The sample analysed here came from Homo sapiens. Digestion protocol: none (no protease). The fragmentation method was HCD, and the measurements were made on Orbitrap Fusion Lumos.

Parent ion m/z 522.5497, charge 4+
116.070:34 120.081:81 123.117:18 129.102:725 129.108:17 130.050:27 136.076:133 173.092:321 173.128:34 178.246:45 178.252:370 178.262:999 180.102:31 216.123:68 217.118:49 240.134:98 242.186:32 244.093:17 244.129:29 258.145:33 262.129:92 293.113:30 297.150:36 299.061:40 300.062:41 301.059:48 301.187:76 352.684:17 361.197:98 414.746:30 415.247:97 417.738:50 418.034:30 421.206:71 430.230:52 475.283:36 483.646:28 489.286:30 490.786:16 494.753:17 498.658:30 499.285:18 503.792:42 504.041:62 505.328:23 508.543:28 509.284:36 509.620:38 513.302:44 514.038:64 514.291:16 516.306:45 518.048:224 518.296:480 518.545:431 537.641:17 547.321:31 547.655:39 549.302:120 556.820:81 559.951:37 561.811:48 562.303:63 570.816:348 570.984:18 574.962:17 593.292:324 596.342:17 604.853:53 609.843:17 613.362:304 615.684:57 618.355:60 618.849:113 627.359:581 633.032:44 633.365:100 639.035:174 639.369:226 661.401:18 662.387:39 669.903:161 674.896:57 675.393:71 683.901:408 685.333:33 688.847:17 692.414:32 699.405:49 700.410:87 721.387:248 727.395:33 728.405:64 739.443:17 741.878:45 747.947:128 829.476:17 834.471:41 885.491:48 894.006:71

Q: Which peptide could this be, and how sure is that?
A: QPPRARITGYIIKYEKPG
How sure: 99%

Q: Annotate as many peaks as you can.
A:
- Imm-Y, 136.076
- y2, 173.092
- int EK-H2O, 240.134
- int IK, 242.186
- int EK, 258.145
- int YE, 293.113
- y5++, 297.150
- y3, 301.187
- y6-NH3++, 352.684
- y6++, 361.197
- y7++, 417.738
- int KYE, 421.206
- y4, 430.230
- b9++, 489.286
- prec-H2O++++, 518.048
- prec-NH3++++, 518.296
- prec-NH3++++ isotope, 518.545
- int KYEK, 549.302
- b10-H2O++, 561.811
- b10-NH3++, 562.303
- b10++, 570.816
- y5, 593.292
- b15+++, 596.342
- b11-H2O++, 618.355
- b11-NH3++, 618.849
- b11++, 627.359
- b16+++, 639.035
- b16+++ isotope, 639.369
- b12-H2O++, 674.896
- b12-NH3++, 675.393
- b12++, 683.901
- y6, 721.387
- b13++, 747.947
- b14++, 829.476
- y7, 834.471
- b15-NH3++, 885.491
- b15++, 894.006

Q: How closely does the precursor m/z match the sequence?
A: Referenced to the computed m/z of 522.5495, the error is +0.5 ppm.